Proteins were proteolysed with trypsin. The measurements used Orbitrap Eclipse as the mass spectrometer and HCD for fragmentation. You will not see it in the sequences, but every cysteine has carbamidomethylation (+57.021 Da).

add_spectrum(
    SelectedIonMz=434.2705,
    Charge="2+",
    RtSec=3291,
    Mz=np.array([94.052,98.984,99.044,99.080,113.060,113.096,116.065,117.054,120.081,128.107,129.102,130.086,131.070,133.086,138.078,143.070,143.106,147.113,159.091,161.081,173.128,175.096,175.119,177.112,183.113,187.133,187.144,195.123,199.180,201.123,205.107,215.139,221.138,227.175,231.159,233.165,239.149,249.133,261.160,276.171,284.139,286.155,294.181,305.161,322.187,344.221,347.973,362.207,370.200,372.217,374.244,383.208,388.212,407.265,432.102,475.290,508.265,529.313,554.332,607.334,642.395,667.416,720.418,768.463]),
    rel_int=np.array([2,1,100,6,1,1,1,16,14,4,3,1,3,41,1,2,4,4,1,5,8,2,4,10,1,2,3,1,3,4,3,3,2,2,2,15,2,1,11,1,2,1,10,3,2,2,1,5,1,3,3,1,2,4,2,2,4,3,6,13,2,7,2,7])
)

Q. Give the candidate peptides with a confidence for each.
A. VTIFLFK, 99%

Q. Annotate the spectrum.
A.
120.081  F immonium
294.181  y2+
173.128  a2+
768.463  y6+
667.416  y5+
554.332  y4+
201.123  b2+
407.265  y3+
147.113  y1+
129.102  y1-H2O+
276.171  y2-H2O+
183.113  b2-H2O+
130.086  y1-NH3+

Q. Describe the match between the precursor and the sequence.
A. A theoretical m/z of 434.2706 puts the error at -0.1 ppm.

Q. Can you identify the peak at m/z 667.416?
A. The identity of the m/z 667.416 peak is y5+: the last 5 residues (IFLFK), charge 1+.